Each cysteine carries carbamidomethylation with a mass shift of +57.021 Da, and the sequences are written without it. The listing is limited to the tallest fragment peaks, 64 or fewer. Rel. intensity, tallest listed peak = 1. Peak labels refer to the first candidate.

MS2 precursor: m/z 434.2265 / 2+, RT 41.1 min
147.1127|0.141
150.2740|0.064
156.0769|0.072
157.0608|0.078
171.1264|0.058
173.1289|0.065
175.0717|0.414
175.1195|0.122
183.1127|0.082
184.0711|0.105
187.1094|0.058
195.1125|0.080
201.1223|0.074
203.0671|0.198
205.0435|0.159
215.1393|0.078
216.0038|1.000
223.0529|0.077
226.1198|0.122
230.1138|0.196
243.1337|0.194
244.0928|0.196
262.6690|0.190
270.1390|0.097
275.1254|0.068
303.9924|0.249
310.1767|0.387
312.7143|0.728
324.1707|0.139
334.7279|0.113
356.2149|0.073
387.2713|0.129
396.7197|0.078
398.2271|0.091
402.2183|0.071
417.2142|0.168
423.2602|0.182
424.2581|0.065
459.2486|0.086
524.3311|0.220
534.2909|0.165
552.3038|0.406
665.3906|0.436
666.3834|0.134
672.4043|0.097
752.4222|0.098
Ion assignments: y1 +K = 147.1127 | y2 +Y = 310.1767 | y3 +I = 423.2602 | y4 +E = 552.3038 | y5 +L = 665.3906 | y6 +S = 752.4222 | b2 +DS = 203.0671 | y4-H2O = 534.2909 | a2 = 175.0717
Rank 1: DSLEIYK [secure]
Matched intensity: 30% | Backbone bonds with an ion: 6 of 6 | Residues whose order the peaks leave open: none

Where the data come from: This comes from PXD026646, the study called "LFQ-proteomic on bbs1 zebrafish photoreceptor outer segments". Taxonomy: Danio rerio. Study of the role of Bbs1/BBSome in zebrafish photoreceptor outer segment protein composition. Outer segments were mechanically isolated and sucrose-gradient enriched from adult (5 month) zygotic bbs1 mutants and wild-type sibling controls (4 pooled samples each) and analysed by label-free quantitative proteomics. Experimental condition: material: photoreceptor outer segments (retina); genotype: bbs1 knockout; time: adult, 5 months; extract: sucrose gradient enriched outer segments. Peptides were generated by digestion with trypsin. Acquired on Q Exactive HF with HCD.